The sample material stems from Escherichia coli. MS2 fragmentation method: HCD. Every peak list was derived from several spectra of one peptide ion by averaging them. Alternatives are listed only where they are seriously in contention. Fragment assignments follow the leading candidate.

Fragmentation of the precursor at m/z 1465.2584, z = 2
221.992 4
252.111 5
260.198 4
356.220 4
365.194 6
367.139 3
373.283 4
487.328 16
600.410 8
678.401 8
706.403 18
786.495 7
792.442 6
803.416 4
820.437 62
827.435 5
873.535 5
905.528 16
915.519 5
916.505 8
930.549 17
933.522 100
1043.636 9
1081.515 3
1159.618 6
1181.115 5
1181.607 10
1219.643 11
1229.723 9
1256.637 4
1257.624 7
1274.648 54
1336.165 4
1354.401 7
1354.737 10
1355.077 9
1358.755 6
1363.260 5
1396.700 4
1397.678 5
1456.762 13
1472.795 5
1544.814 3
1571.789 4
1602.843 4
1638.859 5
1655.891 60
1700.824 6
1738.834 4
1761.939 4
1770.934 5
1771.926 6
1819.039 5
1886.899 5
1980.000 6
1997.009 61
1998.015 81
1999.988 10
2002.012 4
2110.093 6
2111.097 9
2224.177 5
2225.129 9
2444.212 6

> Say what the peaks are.
* 933.52 = b8
* 1998.02 = y17 iso1
* 820.44 = b7
* 1997.01 = y17
* 1655.89 = y14
* 1274.65 = b11
* 706.40 = b6
* 930.55 = y8
* 905.53 = a8
* 487.33 = y4
* 1456.76 = prec-NH3++
* 1999.99 = b17
* 1181.61 = y20++ iso1
* 2111.10 = y18 iso1
* 1043.64 = y9
* 1229.72 = y10
* 600.41 = y5
* 916.51 = b8-NH3
* 678.40 = a6
* 786.50 = y6
* 1257.62 = b11-NH3
* 1700.82 = b15
* 1159.62 = b10
* 2110.09 = y18
* 1358.76 = y11
* 365.19 = int(HNI)
* 1980.00 = y17-NH3
* 792.44 = a7
* 1771.93 = y15 iso1
* 873.54 = y7
* 1181.12 = y20++
* 2224.18 = y19
* 915.52 = b8-H2O
* 1770.93 = y15
* 252.11 = int(HN)
* 1638.86 = y14-NH3
* 1886.90 = b16
* 373.28 = y3
* 260.20 = y2
* 803.42 = b7-NH3
* 1571.79 = b14
* 1256.64 = b11-H2O
* 367.14 = int(DHN)

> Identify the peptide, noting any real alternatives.
INILDHNIPEDPAEEWLGSWINLLK
Posterior probability: 0.99
Could also be: n/a

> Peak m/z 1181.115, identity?
It is y20++ at m/z 1181.115: the last 20 residues (HNIPEDPAEEWLGSWINLLK), charge 2+.